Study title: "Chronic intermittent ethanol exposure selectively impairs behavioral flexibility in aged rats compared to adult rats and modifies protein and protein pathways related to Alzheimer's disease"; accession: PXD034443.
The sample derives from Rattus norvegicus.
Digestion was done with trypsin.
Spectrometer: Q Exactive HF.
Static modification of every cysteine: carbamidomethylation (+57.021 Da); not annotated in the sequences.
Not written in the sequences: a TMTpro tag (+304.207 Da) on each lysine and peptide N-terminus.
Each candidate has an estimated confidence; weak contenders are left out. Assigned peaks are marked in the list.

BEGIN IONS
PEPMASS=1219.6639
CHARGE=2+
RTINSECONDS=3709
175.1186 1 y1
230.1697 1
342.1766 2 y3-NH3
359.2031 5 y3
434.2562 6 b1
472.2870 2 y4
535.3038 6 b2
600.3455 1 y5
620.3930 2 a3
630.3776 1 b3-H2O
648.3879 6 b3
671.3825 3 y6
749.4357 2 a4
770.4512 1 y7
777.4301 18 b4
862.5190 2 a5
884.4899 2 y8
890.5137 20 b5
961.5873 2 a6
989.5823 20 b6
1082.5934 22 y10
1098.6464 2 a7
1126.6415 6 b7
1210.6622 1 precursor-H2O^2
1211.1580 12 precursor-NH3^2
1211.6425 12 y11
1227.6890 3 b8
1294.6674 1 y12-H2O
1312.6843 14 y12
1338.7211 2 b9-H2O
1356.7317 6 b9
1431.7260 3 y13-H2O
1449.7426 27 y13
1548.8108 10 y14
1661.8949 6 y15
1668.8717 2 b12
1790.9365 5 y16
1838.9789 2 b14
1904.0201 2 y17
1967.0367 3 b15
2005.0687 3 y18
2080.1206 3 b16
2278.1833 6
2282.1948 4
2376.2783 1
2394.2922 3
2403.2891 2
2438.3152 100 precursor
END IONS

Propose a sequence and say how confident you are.
#1 ETIELVHTEPTNVAQLPSR (confidence 99%)